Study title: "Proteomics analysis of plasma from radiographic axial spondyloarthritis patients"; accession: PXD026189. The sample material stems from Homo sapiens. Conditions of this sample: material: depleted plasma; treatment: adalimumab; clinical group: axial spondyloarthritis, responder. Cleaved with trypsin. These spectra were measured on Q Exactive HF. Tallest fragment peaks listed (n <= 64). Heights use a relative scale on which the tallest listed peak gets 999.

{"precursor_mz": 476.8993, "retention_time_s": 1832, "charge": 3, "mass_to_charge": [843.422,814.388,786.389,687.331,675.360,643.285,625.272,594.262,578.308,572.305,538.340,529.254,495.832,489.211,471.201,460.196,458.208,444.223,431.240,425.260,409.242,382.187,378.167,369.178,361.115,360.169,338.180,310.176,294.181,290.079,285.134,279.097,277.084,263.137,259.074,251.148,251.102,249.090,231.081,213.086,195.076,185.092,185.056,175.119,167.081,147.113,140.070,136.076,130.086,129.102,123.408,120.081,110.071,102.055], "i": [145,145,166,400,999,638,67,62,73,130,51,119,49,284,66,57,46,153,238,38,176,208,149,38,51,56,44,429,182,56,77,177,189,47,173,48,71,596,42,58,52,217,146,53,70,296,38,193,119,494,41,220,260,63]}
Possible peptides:
#1 KAC[Carbamidomethyl]EPGVDYVYK 0.99
Calculated monoisotopic mass: 1427.6755 Da | Backbone bonds with an ion: 9 of 11 | Neutral mass: 1427.676 Da | Order not fixed by the main ion series: K1-C3
Peaks accounted for: 643.285 (b6), 129.102 (y1-H2O), 310.176 (y2), 687.331 (y5), 147.113 (y1), 489.211 (b4), 136.076 (Imm-Y), 409.242 (y3), 378.167 (internal VDY), 843.422 (y7), 572.305 (y4), 130.086 (y1-NH3), 625.272 (b6-H2O), 471.201 (b4-H2O), 102.055 (Imm-E), 360.169 (b3), 361.115 (internal AC[Carbamidomethyl]E), 369.178 (internal PGVD)